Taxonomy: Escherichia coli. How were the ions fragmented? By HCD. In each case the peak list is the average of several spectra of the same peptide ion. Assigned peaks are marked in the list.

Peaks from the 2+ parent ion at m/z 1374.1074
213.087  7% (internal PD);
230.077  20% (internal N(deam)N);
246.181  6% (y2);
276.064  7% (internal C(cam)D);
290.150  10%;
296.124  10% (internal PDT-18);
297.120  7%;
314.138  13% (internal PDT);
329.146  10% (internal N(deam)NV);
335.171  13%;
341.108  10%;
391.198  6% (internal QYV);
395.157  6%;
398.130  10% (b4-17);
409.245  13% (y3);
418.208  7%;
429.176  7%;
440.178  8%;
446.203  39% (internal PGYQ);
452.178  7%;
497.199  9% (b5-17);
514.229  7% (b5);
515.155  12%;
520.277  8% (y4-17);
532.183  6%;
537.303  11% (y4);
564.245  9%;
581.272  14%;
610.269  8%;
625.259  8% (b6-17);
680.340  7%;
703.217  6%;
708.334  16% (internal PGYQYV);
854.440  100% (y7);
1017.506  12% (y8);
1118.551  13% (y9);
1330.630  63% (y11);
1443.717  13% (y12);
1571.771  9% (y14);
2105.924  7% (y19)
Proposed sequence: GQN(deam)NVQGAC(cam)DMGALPDTYPGYQYVK, 0.60; GQNN(deam)VQGAC(cam)DMGALPDTYPGYQYVK, 0.25
Protein: Formate dehydrogenase H (fdhF, P07658) | Location: 334-358 | Protein's organism: Escherichia coli